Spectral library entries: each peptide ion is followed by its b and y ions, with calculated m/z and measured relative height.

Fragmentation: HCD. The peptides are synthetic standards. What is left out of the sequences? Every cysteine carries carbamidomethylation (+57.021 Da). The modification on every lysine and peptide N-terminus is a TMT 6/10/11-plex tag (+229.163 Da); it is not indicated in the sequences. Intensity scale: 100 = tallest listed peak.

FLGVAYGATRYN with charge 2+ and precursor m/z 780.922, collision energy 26
296.124 12 [y_2]
377.239 68 [b_1]
490.323 58 [b_2]
547.344 27 [b_3]
553.273 10 [y_4]
633.364 86 [b_10 2+]
646.413 57 [b_4]
681.331 28 [y_6]
714.896 100 [b_11 2+]
717.450 54 [b_5]
844.395 37 [y_7]
880.513 47 [b_6]
915.432 74 [y_8]
937.534 16 [b_7]
1008.572 22 [b_8]
1014.500 12 [y_9]
1071.522 94 [y_10]
1109.619 8 [b_9]
1184.606 79 [y_11]

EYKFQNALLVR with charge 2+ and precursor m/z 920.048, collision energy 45
175.119 90 [y_1]
274.187 13 [y_2]
359.213 69 [b_1]
387.271 11 [y_3]
500.355 9 [y_4]
522.276 30 [b_2]
571.393 10 [y_5]
577.834 35 [b_5 2+]
634.856 100 [b_6 2+]
670.374 32 [b_7 2+]
685.436 10 [y_6]
726.916 7 [b_8 2+]
813.494 8 [y_7]
879.534 14 [b_3]
960.562 6 [y_8]
1026.602 5 [b_4]
1268.704 7 [b_6]
1339.741 4 [b_7]

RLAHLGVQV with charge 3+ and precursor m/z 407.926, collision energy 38
118.086 9 [y_1]
285.700 2 [b_3 2+]
345.213 1 [y_3]
354.229 65 [b_4 2+]
386.271 3 [b_1]
410.771 20 [b_5 2+]
439.282 100 [b_6 2+]
488.816 8 [b_7 2+]
499.355 1 [b_2]
552.846 2 [b_8 2+]
570.393 4 [b_3]
707.451 8 [b_4]
877.557 3 [b_6]

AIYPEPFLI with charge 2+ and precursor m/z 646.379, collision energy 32
132.102 2 [y_1]
245.186 16 [y_2]
301.207 4 [b_1]
414.291 13 [b_2]
489.307 6 [y_4]
577.355 39 [b_3]
674.407 1 [b_4]
803.450 100 [b_5]
900.503 1 [b_6]
1047.571 20 [b_7]
1160.655 1 [b_8]

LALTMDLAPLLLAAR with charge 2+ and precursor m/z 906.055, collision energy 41
175.119 52 [y_1]
246.156 9 [y_2]
317.193 11 [y_3]
343.254 98 [b_1]
414.291 100 [b_2]
430.277 10 [y_4]
527.375 47 [b_3]
543.361 8 [y_5]
628.423 28 [b_4]
656.445 3 [y_6]
753.498 28 [y_7]
759.464 9 [b_5]
824.535 18 [y_8]
874.491 92 [b_6]
937.619 91 [y_9]
987.575 31 [b_7]
1052.646 15 [y_10]
1058.612 49 [b_8]
1155.665 2 [b_9]
1183.687 18 [y_11]
1268.749 5 [b_10]
1284.734 26 [y_12]
1397.818 18 [y_13]
1468.856 26 [y_14]

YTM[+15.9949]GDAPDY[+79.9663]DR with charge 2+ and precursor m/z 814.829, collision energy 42
175.119 100 [y_1]
290.146 8 [y_2]
393.234 49 [b_1]
494.281 27 [b_2]
533.176 63 [y_3]
641.317 1 [b_3]
648.203 9 [y_4]
745.255 24 [y_5]
813.365 9 [b_5]
816.292 83 [y_6]
884.402 2 [b_6]
931.319 3 [y_7]
988.341 7 [y_8]

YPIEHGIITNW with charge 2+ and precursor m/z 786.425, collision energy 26
205.097 3 [y_1]
319.140 12 [y_2]
393.234 11 [b_1]
420.188 10 [y_3]
435.240 12 [b_5 2+]
463.750 83 [b_6 2+]
520.292 100 [b_7 2+]
533.272 8 [y_4]
576.834 85 [b_8 2+]
603.370 7 [b_3]
627.358 24 [b_9 2+]
684.380 58 [b_10 2+]
703.377 2 [y_6]
732.413 19 [b_4]
840.436 5 [y_7]
869.472 19 [b_5]
926.493 9 [b_6]
969.479 2 [y_8]
1039.577 24 [b_7]
1152.661 19 [b_8]
1179.616 6 [y_10]
1253.709 4 [b_9]
1367.752 1 [b_10]

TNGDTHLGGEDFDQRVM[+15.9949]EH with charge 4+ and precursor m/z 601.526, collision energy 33
156.077 84 [y_1]
285.119 8 [y_2]
331.218 4 [b_1]
408.195 45 [y_6 2+]
428.212 69 [b_6 2+]
432.155 5 [y_3]
445.261 2 [b_2]
484.754 13 [b_7 2+]
502.282 4 [b_3]
513.264 8 [b_8 2+]
531.223 3 [y_4]
539.243 13 [y_8 2+]
541.775 4 [b_9 2+]
562.583 7 [y_14 3+]
596.756 2 [y_9 2+]
606.296 8 [b_10 2+]
617.309 100 [b_4]
624.961 6 [b_15 3+]
657.983 2 [b_16 3+]
663.810 23 [b_11 2+]
689.788 6 [y_11 2+]
706.995 3 [b_17 3+]
718.357 66 [b_5]
737.344 3 [b_12 2+]
750.009 3 [b_18 3+]
774.841 20 [y_13 2+]
794.857 31 [b_13 2+]
815.383 7 [y_6]
855.416 10 [b_6]
930.410 4 [y_7]
968.500 2 [b_7]
1077.478 2 [y_8]

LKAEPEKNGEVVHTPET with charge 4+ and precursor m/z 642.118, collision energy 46
120.066 9 [y_1]
249.108 6 [y_2]
343.254 19 [b_1]
346.161 30 [y_3]
350.760 10 [b_2 2+]
386.278 12 [b_3 2+]
447.209 4 [y_4]
450.800 52 [b_4 2+]
495.320 7 [b_7 3+]
499.326 3 [b_5 2+]
533.334 6 [b_8 3+]
552.341 16 [b_9 3+]
563.847 8 [b_6 2+]
595.356 100 [b_10 3+]
628.378 22 [b_11 3+]
661.401 3 [b_12 3+]
700.512 8 [b_2]
742.476 7 [b_7 2+]
771.549 6 [b_3]
799.498 6 [b_8 2+]
828.008 7 [b_9 2+]
892.530 34 [b_10 2+]
900.592 15 [b_4]
942.064 5 [b_11 2+]
1126.687 3 [b_6]

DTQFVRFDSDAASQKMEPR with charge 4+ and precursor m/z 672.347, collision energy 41
175.119 31 [y_1]
272.172 100 [y_2]
345.197 13 [b_1]
401.214 2 [y_3]
445.260 2 [y_5 2+]
446.245 6 [b_2]
488.774 7 [b_6 2+]
509.289 2 [y_6 2+]
532.255 3 [y_4]
552.805 1 [y_7 2+]
574.303 24 [b_3]
588.324 1 [y_8 2+]
619.822 18 [b_8 2+]
623.842 12 [y_9 2+]
663.338 2 [b_9 2+]
681.356 2 [y_10 2+]
719.044 6 [b_15 3+]
720.852 28 [b_10 2+]
721.372 32 [b_4]
724.872 6 [y_11 2+]
756.370 7 [b_11 2+]
762.724 2 [b_16 3+]
781.397 2 [y_18 3+]
782.385 3 [y_12 2+]
791.889 3 [b_12 2+]
805.739 5 [b_17 3+]
820.440 6 [b_5]
835.405 2 [b_13 2+]
855.920 3 [y_13 2+]
899.434 2 [b_14 2+]
976.541 1 [b_6]

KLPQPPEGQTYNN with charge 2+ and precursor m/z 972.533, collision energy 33
133.061 2 [y_1]
247.104 10 [y_2]
410.167 4 [y_3]
511.215 2 [y_4]
560.368 1 [b_6 2+]
587.428 42 [b_1]
624.889 22 [b_7 2+]
653.400 11 [b_8 2+]
696.295 1 [y_6]
700.512 51 [b_2]
717.429 33 [b_9 2+]
767.953 29 [b_10 2+]
797.565 4 [b_3]
849.485 9 [b_11 2+]
906.506 13 [b_12 2+]
922.390 5 [y_8]
925.624 100 [b_4]
1019.443 44 [y_9]
1022.676 2 [b_5]
1244.554 3 [y_11]
1248.772 6 [b_7]
1305.793 3 [b_8]
1357.638 1 [y_12]
1433.852 4 [b_9]
1534.899 1 [b_10]

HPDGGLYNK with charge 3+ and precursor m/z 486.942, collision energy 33
184.118 2 [b_1 2+]
290.158 16 [b_3 2+]
318.669 17 [b_4 2+]
327.195 6 [y_3 2+]
347.180 90 [b_5 2+]
367.229 59 [b_1]
376.276 39 [y_1]
403.722 13 [b_6 2+]
485.253 3 [b_7 2+]
490.319 100 [y_2]
546.798 2 [y_8 2+]
579.309 9 [b_3]
653.382 67 [y_3]
693.352 59 [b_5]
766.466 4 [y_4]
806.436 35 [b_6]
823.488 2 [y_5]
880.509 6 [y_6]
969.499 3 [b_7]

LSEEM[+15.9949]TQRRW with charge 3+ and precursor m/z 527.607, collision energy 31
205.097 2 [y_1]
323.183 19 [y_4 2+]
343.254 13 [b_1]
361.198 11 [y_2]
373.706 7 [y_5 2+]
430.286 20 [b_2]
447.224 20 [y_6 2+]
511.745 28 [y_7 2+]
559.329 90 [b_3]
610.811 8 [b_8 2+]
688.371 100 [b_4]
835.407 7 [b_5]
936.455 3 [b_6]

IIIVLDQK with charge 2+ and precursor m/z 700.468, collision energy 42
343.254 100 [b_1]
376.276 81 [y_1]
456.338 69 [b_2]
504.334 59 [y_2]
569.422 49 [b_3]
619.361 18 [y_3]
668.491 27 [b_4]
732.445 23 [y_4]
781.575 5 [b_5]
831.514 16 [y_5]
896.602 14 [b_6]
944.598 12 [y_6]
1057.682 8 [y_7]